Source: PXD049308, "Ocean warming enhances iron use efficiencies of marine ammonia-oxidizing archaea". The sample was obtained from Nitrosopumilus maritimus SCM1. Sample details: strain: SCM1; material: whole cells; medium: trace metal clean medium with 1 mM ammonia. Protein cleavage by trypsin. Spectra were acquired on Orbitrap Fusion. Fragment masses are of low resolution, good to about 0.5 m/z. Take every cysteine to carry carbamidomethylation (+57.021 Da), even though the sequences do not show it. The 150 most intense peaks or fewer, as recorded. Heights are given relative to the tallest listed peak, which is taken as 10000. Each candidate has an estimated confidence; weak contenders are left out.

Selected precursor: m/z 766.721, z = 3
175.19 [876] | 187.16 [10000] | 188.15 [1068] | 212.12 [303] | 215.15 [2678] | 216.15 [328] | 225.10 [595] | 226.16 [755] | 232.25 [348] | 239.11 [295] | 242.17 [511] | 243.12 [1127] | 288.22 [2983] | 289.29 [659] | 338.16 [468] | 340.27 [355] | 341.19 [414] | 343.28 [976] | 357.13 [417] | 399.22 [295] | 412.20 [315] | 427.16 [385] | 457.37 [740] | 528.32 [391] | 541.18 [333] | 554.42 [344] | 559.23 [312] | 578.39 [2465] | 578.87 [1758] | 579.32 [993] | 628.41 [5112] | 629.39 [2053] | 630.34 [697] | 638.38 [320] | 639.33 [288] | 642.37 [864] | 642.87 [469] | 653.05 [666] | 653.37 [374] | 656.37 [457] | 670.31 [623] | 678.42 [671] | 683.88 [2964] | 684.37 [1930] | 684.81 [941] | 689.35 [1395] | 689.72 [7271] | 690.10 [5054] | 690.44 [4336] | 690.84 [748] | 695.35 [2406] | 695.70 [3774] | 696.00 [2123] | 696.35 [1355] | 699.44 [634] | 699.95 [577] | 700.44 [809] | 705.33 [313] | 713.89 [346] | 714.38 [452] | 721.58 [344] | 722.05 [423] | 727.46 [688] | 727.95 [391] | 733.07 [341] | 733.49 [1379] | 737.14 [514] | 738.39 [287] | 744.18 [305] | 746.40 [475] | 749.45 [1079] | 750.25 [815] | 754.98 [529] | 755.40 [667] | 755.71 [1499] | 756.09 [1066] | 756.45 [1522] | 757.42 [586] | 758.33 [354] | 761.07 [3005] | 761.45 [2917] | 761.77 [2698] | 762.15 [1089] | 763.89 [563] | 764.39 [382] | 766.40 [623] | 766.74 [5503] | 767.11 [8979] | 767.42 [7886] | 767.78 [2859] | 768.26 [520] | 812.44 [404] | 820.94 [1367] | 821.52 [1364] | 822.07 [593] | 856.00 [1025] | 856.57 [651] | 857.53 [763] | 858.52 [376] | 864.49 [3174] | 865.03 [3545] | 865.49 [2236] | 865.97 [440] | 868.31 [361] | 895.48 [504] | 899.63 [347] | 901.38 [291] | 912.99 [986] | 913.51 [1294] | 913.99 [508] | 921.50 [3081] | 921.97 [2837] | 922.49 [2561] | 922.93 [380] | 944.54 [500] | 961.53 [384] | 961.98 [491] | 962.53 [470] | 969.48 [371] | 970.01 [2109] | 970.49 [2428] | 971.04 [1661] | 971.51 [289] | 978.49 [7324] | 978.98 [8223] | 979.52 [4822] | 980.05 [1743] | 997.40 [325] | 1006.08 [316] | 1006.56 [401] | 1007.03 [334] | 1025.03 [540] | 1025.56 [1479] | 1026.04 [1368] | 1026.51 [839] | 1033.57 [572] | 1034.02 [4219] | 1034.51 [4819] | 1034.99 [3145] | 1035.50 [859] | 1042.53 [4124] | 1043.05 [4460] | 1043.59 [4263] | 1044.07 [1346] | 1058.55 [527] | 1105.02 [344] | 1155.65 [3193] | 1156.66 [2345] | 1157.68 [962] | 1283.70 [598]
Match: TLQNNSNENKPNSTKPNEIR
Reliability: 99%
Modified residues: none
Calculated monoisotopic mass: 2297.1360 Da
Matched intensity: 28%
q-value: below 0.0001
Protein: DUF2127 domain-containing protein (Nmar_1016, A9A3I0)
Residues: 45-64
Observed mass: 2297.141 Da
Order taken from the database: T1-L2, N7-E8, P16-E18
Assignments:
175.19 → y1
288.22 → y2
628.41 → y5
756.45 → y6
857.53 → y7
944.54 → y8
1058.55 → y9
1155.65 → y10
578.39 → y10++
1283.70 → y11
642.37 → y11++
699.44 → y12++
820.94 → y14++
864.49 → y15++
921.50 → y16++
978.49 → y17++
1042.53 → y18++
695.70 → y18+++
215.15 → b2
343.28 → b3
457.37 → b4
901.38 → b8
187.16 → a2
761.07 → precursor-H2O+++
629.39 → y5 M+1
757.42 → y6 M+1
858.52 → y7 M+1
1156.66 → y10 M+1